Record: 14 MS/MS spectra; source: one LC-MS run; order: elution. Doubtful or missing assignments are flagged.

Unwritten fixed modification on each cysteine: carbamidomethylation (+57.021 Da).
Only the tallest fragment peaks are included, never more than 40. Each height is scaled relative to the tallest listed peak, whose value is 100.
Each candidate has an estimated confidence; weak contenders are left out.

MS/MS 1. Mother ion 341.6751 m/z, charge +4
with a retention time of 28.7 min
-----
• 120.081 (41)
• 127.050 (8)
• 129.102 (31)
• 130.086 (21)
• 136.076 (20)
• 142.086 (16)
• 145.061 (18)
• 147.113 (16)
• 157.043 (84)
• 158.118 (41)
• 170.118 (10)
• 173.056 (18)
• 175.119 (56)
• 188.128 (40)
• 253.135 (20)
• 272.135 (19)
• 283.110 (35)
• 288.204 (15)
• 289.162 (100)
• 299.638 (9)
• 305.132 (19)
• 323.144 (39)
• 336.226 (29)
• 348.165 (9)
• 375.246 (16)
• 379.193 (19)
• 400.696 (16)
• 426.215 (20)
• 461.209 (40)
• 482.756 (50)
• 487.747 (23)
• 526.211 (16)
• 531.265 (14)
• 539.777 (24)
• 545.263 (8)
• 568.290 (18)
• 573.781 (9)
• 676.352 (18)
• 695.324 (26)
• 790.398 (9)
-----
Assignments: 175.119 = y1 | 289.162 = y2 | 461.209 = y4 | 299.638 = y5++ | 695.324 = y6 | 348.165 = y6++ | 426.215 = y7++ | 482.756 = y8++ | 539.777 = y9++ | 568.290 = y10++ | 379.193 = y10+++ | 272.135 = y2-NH3 | 531.265 = y9-NH3++
Matches:
1. LN(+0.98)GNLRPHGDNR (confidence 0.99)
Share of listed intensity explained: 39%
Protein match: Transcriptional repressor p66-beta (GATAD2B, Q8WXI9)

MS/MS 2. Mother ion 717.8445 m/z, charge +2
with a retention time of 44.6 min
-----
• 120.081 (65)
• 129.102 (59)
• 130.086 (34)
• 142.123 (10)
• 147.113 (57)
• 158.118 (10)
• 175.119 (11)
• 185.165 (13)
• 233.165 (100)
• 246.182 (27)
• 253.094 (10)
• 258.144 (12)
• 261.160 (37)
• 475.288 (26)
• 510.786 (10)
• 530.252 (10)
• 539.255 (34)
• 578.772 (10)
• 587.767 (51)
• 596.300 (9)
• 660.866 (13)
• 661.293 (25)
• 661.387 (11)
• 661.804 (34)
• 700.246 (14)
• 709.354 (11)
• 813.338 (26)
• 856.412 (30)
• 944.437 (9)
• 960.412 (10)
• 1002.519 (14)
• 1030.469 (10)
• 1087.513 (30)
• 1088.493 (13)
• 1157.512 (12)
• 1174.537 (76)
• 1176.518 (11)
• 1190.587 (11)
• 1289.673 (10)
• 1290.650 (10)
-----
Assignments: 147.113 = y1 | 475.288 = y4 | 856.412 = y7 | 1030.469 = y9 | 1087.513 = y10 | 1174.537 = y11 | 587.767 = y11++ | 661.293 = y12++ | 261.160 = b2 | 960.412 = b9 | 129.102 = y1-H2O | 130.086 = y1-NH3 | 258.144 = y2-NH3 | 1157.512 = y11-NH3 | 578.772 = y11-H2O++ | 233.165 = a2 | 120.081 = F immonium
Matches:
1. IFSGSSHQ(+0.98)DLSQK (confidence 0.98)
Share of listed intensity explained: 66%

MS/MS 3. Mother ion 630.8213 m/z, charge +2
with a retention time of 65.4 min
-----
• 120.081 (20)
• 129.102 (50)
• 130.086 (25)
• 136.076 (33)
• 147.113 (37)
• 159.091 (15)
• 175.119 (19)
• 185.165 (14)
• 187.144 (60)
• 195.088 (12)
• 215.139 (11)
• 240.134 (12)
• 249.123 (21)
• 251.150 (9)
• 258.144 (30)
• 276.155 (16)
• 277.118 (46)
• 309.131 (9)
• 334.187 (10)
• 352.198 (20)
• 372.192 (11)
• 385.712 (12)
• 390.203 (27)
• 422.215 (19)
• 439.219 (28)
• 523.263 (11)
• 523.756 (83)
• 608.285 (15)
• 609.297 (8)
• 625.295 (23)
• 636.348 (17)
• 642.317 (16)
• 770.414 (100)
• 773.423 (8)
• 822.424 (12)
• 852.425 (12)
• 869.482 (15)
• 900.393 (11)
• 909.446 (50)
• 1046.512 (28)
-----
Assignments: 147.113 = y1 | 276.155 = y2 | 439.219 = y3 | 625.295 = y4 | 852.425 = y6 | 909.446 = y7 | 1046.512 = y8 | 523.756 = y8++ | 215.139 = b2 | 352.198 = b3 | 523.263 = b5 | 636.348 = b6 | 822.424 = b7 | 129.102 = y1-H2O | 130.086 = y1-NH3 | 258.144 = y2-H2O | 334.187 = b3-H2O | 187.144 = a2 | 195.088 = int HG | 251.150 = int LH | 309.131 = int HGN | 422.215 = int LHGN | 136.076 = Y immonium | 159.091 = W immonium
Matches:
1. TLHGNIWYEK (confidence 0.99)
Share of listed intensity explained: 64%
Protein match: Intermembrane lipid transfer protein VPS13A (VPS13A, Q96RL7)

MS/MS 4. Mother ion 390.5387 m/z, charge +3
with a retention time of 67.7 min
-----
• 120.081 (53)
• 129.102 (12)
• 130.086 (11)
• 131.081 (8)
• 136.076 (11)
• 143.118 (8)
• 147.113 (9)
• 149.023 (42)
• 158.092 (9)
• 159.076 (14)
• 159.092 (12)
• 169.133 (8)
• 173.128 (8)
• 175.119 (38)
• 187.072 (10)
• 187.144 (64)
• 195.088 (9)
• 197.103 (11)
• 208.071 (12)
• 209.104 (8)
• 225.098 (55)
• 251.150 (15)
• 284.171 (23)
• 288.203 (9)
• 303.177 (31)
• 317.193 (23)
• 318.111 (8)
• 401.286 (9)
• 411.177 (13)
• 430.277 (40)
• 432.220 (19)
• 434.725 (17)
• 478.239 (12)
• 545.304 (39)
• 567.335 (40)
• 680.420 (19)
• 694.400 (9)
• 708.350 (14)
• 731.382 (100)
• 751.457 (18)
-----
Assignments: 175.119 = y1 | 303.177 = y2 | 432.220 = y3 | 545.304 = y4 | 731.382 = y5 | 434.725 = y6++ | 478.239 = y7++ | 158.092 = y1-NH3 | 187.144 = a2 | 411.177 = int SHW | 159.092 = W immonium
Matches:
1. TLSHWIEQR (confidence 0.99)
Share of listed intensity explained: 41%
Protein match: Transport and Golgi organization protein 6 homolog (TANGO6, Q9C0B7)

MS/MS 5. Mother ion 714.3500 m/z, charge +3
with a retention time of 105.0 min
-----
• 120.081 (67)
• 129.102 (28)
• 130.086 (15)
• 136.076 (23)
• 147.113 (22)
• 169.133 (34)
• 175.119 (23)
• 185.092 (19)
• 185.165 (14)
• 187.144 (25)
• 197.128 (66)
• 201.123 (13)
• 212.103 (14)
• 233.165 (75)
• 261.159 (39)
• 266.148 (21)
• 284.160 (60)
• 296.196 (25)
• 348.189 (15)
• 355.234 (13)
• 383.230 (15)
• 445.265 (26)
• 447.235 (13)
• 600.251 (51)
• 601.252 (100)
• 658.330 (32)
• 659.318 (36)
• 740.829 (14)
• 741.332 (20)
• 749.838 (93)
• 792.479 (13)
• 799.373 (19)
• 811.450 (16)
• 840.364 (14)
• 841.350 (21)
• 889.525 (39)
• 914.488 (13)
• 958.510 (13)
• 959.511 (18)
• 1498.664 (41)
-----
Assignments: 147.113 = y1 | 447.235 = y3 | 659.318 = y5 | 1498.664 = y12 | 749.838 = y12++ | 799.373 = y13++ | 261.159 = b2 | 348.189 = b3 | 129.102 = y1-H2O | 130.086 = y1-NH3 | 740.829 = y12-H2O++ | 741.332 = y12-NH3++ | 233.165 = a2 | 169.133 = int PV-CO | 185.092 = int SP | 197.128 = int PV | 201.123 = int LS | 212.103 = int PN | 266.148 = int SPV-H2O | 284.160 = int SPV | 296.196 = int PVV | 383.230 = int SPVV | 120.081 = F immonium | 136.076 = Y immonium
Matches:
1. FLSPVVPNYDNVHPN(+0.98)YHK (confidence 0.40)
2. FLSPVVPN(+0.98)YDNVHPNYHK (confidence 0.25)
3. FLSPVVPNYDN(+0.98)VHPNYHK (confidence 0.25)
The peaks do not settle the modification site.
Protein match: Eukaryotic translation initiation factor 3 subunit L (EIF3L, Q9Y262)

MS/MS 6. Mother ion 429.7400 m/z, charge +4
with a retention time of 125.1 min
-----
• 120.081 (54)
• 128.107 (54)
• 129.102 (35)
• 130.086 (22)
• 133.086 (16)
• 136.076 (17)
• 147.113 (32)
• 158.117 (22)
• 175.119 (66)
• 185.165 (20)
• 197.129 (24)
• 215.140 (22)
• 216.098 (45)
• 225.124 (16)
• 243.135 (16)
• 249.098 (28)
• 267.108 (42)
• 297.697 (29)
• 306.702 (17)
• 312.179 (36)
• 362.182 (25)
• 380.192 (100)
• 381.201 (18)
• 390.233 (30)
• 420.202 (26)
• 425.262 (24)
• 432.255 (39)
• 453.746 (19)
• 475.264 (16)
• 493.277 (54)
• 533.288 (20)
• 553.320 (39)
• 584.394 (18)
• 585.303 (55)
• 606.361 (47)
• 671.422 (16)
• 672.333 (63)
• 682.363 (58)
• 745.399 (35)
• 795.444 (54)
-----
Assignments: 175.119 = y1 | 312.179 = y2 | 425.262 = y3 | 553.320 = y4 | 682.363 = y5 | 795.444 = y6 | 267.108 = b2 | 380.192 = b3 | 493.277 = b4 | 606.361 = b5 | 453.746 = y7-H2O++ | 249.098 = b2-H2O | 362.182 = b3-H2O | 475.264 = b4-H2O | 215.140 = int Q(+0.98)L-CO | 243.135 = int Q(+0.98)L
Matches:
1. EHLILVSQ(+0.98)LEQLHR (confidence 0.95)
Share of listed intensity explained: 47%
Protein match: Gamma-tubulin complex component 2 (TUBGCP2, Q9BSJ2)

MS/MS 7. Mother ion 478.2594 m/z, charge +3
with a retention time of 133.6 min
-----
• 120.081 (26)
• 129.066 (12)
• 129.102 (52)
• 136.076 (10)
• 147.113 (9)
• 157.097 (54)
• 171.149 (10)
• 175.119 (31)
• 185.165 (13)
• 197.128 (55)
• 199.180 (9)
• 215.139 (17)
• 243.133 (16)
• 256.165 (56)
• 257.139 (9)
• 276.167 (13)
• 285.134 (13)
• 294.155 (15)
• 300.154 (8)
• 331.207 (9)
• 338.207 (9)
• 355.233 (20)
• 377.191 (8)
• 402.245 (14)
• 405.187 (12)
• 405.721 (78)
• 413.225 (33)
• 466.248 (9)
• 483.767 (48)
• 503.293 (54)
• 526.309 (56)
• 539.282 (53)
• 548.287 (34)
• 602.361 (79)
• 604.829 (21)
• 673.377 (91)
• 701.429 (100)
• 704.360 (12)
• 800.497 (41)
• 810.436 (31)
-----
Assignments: 175.119 = y1 | 276.167 = y2 | 413.225 = y3 | 526.309 = y4 | 673.377 = y5 | 810.436 = y6 | 405.721 = y6++ | 483.767 = y8++ | 548.287 = y9++ | 604.829 = y10++ | 338.207 = b3 | 539.282 = y9-H2O++ | 197.128 = a2 | 129.102 = int GV-CO | 157.097 = int GV | 215.139 = int LE-CO | 243.133 = int LE | 257.139 = int HF-CO | 285.134 = int HF | 294.155 = int GVH | 300.154 = int LEG | 120.081 = F immonium
Matches:
1. (-17.03)-QILEGVHFLHTR (confidence 0.99)
Share of listed intensity explained: 61%
Protein match: Serine/threonine-protein kinase 17A (STK17A, Q9UEE5)

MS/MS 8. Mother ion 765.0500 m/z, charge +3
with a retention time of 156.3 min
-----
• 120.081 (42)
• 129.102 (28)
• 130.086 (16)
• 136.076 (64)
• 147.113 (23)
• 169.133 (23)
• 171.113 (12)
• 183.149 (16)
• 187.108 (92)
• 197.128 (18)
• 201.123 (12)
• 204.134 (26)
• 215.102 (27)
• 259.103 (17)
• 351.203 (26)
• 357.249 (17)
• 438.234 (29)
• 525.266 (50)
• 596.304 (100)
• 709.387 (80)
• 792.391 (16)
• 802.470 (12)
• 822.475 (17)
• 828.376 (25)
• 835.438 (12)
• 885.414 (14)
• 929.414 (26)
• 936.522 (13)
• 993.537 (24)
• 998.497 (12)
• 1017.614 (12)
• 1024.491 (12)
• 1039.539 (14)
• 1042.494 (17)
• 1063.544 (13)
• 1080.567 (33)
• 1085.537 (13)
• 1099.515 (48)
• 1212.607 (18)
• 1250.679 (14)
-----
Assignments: 147.113 = y1 | 204.134 = y2 | 351.203 = y3 | 438.234 = y4 | 525.266 = y5 | 596.304 = y6 | 709.387 = y7 | 822.475 = y8 | 936.522 = y9 | 993.537 = y10 | 1080.567 = y11 | 1250.679 = y13 | 1039.539 = y21++ | 215.102 = b2 | 929.414 = b9 | 1042.494 = b10 | 1099.515 = b11 | 1212.607 = b12 | 792.391 = b16++ | 129.102 = y1-H2O | 130.086 = y1-NH3 | 1063.544 = y11-NH3 | 1024.491 = b10-H2O | 187.108 = a2 | 171.113 = int LG | 201.123 = int LS | 259.103 = int SGN | 120.081 = F immonium | 136.076 = Y immonium
Matches:
1. DVYGGAHQTLGLSGNLIASSFGK with an M+1 precursor (confidence 0.90)
Share of listed intensity explained: 84%
Protein match: 4'-phosphopantetheine phosphatase (PANK4, Q9NVE7)

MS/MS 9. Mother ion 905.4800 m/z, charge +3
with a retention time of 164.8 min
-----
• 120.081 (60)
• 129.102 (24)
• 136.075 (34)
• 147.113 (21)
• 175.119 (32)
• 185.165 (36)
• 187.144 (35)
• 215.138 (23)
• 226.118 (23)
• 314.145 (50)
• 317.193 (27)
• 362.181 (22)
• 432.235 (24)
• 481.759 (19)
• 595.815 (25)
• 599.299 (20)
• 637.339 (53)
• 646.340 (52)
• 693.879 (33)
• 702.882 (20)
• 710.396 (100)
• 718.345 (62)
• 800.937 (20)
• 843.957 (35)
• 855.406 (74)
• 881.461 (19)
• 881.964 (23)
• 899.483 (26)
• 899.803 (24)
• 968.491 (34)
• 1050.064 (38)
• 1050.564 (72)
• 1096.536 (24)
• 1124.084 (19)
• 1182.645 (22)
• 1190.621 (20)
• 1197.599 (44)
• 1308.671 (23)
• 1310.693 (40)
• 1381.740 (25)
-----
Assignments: 175.119 = y1 | 317.193 = y3 | 718.345 = y7 | 855.406 = y8 | 968.491 = y9 | 1096.536 = y10 | 1197.599 = y11 | 599.299 = y11++ | 1310.693 = y12 | 432.235 = b8++ | 481.759 = b9++ | 1190.621 = b11 | 595.815 = b11++ | 646.340 = b12++ | 702.882 = b13++ | 637.339 = b12-H2O++ | 693.879 = b13-H2O++ | 800.937 = b15-H2O++ | 899.483 = precursor-H2O+++ | 899.803 = precursor-NH3+++ | 187.144 = int TL-CO | 215.138 = int TL
Matches:
1. GRPHLSQSVVETLLTQLHSAQDAAR (confidence 0.99)
Share of listed intensity explained: 53%
Protein match: Integrator complex subunit 7 (INTS7, Q9NVH2)

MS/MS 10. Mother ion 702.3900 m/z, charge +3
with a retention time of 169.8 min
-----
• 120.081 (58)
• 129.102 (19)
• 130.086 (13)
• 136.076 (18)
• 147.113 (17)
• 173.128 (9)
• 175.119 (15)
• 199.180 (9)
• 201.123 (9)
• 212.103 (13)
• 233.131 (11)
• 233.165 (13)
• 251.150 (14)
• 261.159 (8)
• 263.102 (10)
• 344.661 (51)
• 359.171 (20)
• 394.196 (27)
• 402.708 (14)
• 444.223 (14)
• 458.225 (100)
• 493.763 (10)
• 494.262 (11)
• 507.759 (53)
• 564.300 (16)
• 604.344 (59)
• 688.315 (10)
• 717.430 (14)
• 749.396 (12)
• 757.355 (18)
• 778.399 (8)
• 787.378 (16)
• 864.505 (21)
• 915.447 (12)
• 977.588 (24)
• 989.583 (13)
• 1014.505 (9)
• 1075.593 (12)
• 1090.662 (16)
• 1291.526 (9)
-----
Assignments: 147.113 = y1 | 604.344 = y5 | 717.430 = y6 | 864.505 = y7 | 977.588 = y8 | 1090.662 = y9 | 251.150 = b2 | 688.315 = b6 | 344.661 = b6++ | 787.378 = b7 | 394.196 = b7++ | 915.447 = b8 | 458.225 = b8++ | 1014.505 = b9 | 507.759 = b9++ | 564.300 = b10++ | 129.102 = y1-H2O | 130.086 = y1-NH3 | 212.103 = int PN | 233.165 = int LF-CO | 261.159 = int LF | 359.171 = int PNF | 120.081 = F immonium
Matches:
1. HLANHDVQVILFLPNFVK with an M+1 precursor (confidence 0.90)
Share of listed intensity explained: 75%
Protein match: Enhancer of mRNA-decapping protein 3 (EDC3, Q96F86)

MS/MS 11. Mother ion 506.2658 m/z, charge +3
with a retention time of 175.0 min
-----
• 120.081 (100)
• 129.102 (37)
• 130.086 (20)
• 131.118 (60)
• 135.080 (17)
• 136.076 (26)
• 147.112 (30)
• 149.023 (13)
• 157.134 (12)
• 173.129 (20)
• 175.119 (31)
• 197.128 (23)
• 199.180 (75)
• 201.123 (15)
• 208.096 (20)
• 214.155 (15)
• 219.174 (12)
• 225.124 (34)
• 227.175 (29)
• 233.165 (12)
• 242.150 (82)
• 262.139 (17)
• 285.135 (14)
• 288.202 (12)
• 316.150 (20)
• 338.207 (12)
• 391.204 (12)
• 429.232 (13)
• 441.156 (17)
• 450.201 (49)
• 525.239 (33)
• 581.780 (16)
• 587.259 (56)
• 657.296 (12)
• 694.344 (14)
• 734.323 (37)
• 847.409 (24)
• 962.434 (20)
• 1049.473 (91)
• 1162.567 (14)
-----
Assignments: 147.112 = y1 | 262.139 = y2 | 450.201 = y4 | 587.259 = y5 | 734.323 = y6 | 847.409 = y7 | 962.434 = y8 | 1049.473 = y9 | 525.239 = y9++ | 581.780 = y10++ | 242.150 = b2 | 129.102 = y1-H2O | 130.086 = y1-NH3 | 225.124 = b2-NH3 | 338.207 = b3-NH3 | 214.155 = a2 | 173.129 = int LS-CO | 199.180 = int LL-CO | 201.123 = int LS | 227.175 = int LL | 285.135 = int FH | 316.150 = int LSN(+0.98) | 429.232 = int LLSN(+0.98) | 441.156 = int HGMD | 120.081 = F immonium
Matches:
1. LQLLSN(+0.98)LFHGMDK (confidence 0.99)
Share of listed intensity explained: 75%
Protein match: Eukaryotic translation initiation factor 3 subunit M (EIF3M, Q7L2H7)

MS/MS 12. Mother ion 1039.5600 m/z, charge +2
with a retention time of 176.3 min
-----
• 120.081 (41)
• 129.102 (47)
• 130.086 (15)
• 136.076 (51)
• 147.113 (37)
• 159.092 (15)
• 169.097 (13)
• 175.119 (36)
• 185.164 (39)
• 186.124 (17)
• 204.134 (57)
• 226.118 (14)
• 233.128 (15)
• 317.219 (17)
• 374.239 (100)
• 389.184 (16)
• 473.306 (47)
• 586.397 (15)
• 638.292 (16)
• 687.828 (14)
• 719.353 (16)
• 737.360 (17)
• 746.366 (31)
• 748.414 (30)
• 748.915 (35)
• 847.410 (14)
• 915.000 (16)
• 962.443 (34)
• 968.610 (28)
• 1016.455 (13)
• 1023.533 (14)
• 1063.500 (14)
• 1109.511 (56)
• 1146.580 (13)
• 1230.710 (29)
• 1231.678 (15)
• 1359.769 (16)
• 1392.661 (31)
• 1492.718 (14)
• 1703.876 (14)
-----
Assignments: 147.113 = y1 | 204.134 = y2 | 317.219 = y3 | 374.239 = y4 | 473.306 = y5 | 586.397 = y6 | 968.610 = y10 | 1230.710 = y12 | 748.414 = y14++ | 915.000 = y17++ | 719.353 = b6 | 847.410 = b7 | 962.443 = b8 | 1109.511 = b9 | 1392.661 = b12 | 746.366 = b13++ | 1703.876 = b15 | 129.102 = y1-H2O | 130.086 = y1-NH3 | 186.124 = y2-H2O | 638.292 = b11-H2O++ | 687.828 = b12-H2O++ | 737.360 = b13-H2O++ | 120.081 = F immonium | 136.076 = Y immonium | 748.915 = y14++ isotope
Matches:
1. TFYGLHQDFPSVVLVGLGK with an M+1 precursor (confidence 0.90)
Share of listed intensity explained: 77%
Protein match: Cytosol aminopeptidase (LAP3, P28838)

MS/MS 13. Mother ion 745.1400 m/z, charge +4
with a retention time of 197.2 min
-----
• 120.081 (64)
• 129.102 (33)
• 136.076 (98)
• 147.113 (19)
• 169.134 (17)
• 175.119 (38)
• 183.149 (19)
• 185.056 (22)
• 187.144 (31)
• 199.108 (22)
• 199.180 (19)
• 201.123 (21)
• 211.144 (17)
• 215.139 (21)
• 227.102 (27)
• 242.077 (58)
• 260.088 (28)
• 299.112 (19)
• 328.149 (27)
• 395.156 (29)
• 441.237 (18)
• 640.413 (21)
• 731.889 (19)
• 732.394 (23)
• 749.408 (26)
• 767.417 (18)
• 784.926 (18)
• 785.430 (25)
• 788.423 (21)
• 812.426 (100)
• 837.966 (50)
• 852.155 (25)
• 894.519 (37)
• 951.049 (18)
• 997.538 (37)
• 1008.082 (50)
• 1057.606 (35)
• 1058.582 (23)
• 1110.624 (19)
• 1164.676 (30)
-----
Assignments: 175.119 = y1 | 812.426 = y7 | 997.538 = y9 | 1110.624 = y10 | 731.889 = y13++ | 788.423 = y14++ | 837.966 = y15++ | 894.519 = y16++ | 951.049 = y17++ | 1008.082 = y18++ | 1057.606 = y19++ | 1164.676 = y21++ | 852.155 = y23+++ | 260.088 = b3 | 185.056 = b2-H2O | 242.077 = b3-H2O | 187.144 = int TL-CO | 199.108 = int PE-CO | 201.123 = int LS | 215.139 = int TL | 227.102 = int PE | 328.149 = int PET | 441.237 = int PETL | 136.076 = Y immonium | 732.394 = y13++ isotope
Matches:
1. DSGYPETLVNLIVLSQHLGKPPEVTNR with an M+1 precursor (confidence 0.85)
Share of listed intensity explained: 70%
Protein match: Coatomer subunit epsilon (COPE, O14579)

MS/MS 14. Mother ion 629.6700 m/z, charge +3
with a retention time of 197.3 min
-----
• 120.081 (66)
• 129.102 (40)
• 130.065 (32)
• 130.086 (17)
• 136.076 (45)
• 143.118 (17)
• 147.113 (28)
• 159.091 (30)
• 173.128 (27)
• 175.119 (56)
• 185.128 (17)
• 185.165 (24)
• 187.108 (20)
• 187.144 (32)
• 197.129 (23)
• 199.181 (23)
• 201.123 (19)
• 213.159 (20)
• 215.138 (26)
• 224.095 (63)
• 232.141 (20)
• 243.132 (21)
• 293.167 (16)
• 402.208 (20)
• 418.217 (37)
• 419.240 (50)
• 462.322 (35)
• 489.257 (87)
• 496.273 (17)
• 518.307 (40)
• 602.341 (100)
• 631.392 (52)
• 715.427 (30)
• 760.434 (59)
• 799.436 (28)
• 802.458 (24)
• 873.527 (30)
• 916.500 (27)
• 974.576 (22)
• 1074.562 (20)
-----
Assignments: 175.119 = y1 | 232.141 = y2 | 418.217 = y3 | 489.257 = y4 | 602.341 = y5 | 715.427 = y6 | 802.458 = y7 | 916.500 = y8 | 1074.562 = y10 | 187.108 = b2 | 159.091 = W immonium
Matches:
1. VSIAELAQ(+0.98)ASNSLIAWGR (confidence 0.80)
2. VSIAELAQASNSLIAWGR with an M+1 precursor (confidence 0.20)
Either deamidation, or the instrument picked a heavier isotope.
Protein match: DDRGK domain-containing protein 1 (DDRGK1, Q96HY6)
Probable co-eluting peptide: VLTM(+15.99)APGLITLEIVPFR (3+), giving 213.159 = b2 | 419.240 = y3 | 518.307 = y4 | 631.392 = y5 | 760.434 = y6 | 799.436 = b8

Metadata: Source species: Homo sapiens. Sample conditions: run type: fraction series; strain: HEK293; material: cells; dose: 250 µg peptide; fraction: 06. Digested with trypsin. Method used for fragmentation: HCD.